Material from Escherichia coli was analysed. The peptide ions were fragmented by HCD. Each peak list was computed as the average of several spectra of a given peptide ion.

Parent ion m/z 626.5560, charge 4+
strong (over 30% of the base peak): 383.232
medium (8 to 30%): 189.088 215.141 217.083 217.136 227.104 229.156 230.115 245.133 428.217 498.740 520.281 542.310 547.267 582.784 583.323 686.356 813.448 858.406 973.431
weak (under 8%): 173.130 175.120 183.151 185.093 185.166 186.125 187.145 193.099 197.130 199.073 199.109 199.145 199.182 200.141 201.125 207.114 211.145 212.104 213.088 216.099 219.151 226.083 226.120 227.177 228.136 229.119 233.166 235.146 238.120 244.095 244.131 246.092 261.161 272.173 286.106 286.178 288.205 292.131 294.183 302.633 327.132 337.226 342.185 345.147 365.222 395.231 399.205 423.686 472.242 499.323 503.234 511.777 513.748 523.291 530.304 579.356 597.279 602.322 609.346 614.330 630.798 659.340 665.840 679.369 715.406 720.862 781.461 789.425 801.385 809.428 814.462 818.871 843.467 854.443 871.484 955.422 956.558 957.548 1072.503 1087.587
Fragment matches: 294.183 y2, 395.231 y3, 523.291 y4, 686.356 y5, 801.385 y6, 858.406 y7, 973.431 y8, 1072.503 y9, 217.083 b2, 602.322 b6, 715.406 b7, 843.467 b8, 956.558 b9, 1087.587 b10, 665.840 b12^2+, 955.422 y8-18, 199.073 b2-18, 286.106 b3-18, 189.088 a2, 957.548 b9 13C
Call: DTSGKLIQLMNETVDGDYQTFK
Match probability: 99%
Alternatives: none found
PTMs: none | Chemical formula: C108H171N27O39S | Theoretical neutral mass: 2502.1948 Da | Bonds covered: 15 of 21 | Residues whose order the peaks leave open: D1-T2, S3-L6, N11-E12, F21-K22